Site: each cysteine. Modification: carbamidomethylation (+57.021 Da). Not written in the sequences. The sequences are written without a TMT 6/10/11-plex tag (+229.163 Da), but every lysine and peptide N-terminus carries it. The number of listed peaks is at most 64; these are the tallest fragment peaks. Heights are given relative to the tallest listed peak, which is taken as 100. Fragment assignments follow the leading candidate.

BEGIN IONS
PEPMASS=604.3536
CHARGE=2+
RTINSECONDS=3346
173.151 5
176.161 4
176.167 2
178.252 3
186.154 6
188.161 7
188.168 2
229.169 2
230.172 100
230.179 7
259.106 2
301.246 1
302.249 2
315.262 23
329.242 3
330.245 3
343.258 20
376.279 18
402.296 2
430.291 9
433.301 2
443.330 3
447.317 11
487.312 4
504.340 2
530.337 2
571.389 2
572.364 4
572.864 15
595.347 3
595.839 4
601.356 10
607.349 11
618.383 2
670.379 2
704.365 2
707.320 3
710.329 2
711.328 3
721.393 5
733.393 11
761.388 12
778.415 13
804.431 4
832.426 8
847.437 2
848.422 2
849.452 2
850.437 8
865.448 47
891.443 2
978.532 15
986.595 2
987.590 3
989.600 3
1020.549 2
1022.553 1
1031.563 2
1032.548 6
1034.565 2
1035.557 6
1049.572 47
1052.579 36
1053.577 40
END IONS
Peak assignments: intact tag at 230.172, SGN internal at 259.106, a1 at 315.262, b1 at 343.258, y1 at 376.279, a2 at 402.296, b2 at 430.291, y2 at 447.317, b3 at 487.312, precursor-H2O^2 at 595.347, precursor-NH3^2 at 595.839, b4 at 601.356, y3 at 607.349, y4-NH3 at 704.365, y4 at 721.393, a5 at 733.393, b5 at 761.388, y5 at 778.415, a6 at 804.431, b6 at 832.426, y6-H2O at 847.437, y6-NH3 at 848.422, y6 at 865.448
Proposed peptide: ISGNCAK (confidence 0.99)
Modifications: only the fixed ones | Calculated monoisotopic mass: 1206.6796 Da | Precursor mass error: +10.8 ppm | Explained intensity: 55% | Protein match: Small ribosomal subunit protein bS18 (rpsR, Q24MB9) | Taxon: Desulfitobacterium hafniense | Precursor neutral mass: 1206.693 Da

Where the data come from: Species of origin: Desulfitobacterium hafniense DCB-2. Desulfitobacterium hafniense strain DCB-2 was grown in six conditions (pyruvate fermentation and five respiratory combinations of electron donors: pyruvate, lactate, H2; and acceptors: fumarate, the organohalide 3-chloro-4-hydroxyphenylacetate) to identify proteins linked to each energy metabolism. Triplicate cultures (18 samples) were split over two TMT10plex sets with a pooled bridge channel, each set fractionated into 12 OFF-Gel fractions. The sample: strain: DCB-2; material: cells; extract: OFF-Gel peptide fraction; fraction: 12. Cleaved with trypsin. Note that the data were acquired on Orbitrap Fusion Lumos with HCD fragmentation.